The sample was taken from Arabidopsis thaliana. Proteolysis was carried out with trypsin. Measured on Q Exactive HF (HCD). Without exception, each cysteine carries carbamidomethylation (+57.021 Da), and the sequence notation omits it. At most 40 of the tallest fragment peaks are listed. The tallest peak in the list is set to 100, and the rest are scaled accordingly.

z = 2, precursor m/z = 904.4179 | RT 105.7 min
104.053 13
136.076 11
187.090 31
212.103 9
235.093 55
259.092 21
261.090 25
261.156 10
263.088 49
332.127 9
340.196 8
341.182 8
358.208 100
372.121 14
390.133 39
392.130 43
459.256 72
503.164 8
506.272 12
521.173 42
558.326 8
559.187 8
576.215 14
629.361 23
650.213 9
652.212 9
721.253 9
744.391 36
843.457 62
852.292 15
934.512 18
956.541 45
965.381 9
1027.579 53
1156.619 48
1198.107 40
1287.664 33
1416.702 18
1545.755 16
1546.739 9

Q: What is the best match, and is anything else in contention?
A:
1. MMEEMEAIVDAVTPNK (prob. 0.99)

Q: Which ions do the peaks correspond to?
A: y2 = 261.16, y3 = 358.21, y4 = 459.26, y5 = 558.33, y6 = 629.36, y7 = 744.39, y8 = 843.46, y9 = 956.54, y10 = 1027.58, y11 = 1156.62, y12 = 1287.66, y13 = 1416.70, y14 = 1545.76, b2 = 263.09, b3 = 392.13, b4 = 521.17, b5 = 652.21, b7 = 852.29, b8 = 965.38, y3-H2O = 340.20, y3-NH3 = 341.18, b4-H2O = 503.16, a2 = 235.09, int(PN) = 212.10, int(EE) = 259.09, int(ME) = 261.09, int(MEA) = 332.13, int(MEE-H2O) = 372.12, int(MEE) = 390.13, imm. M = 104.05

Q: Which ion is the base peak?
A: Ion: y3. m/z: 358.208. Corresponds to the last 3 residues (PNK), charge 1+.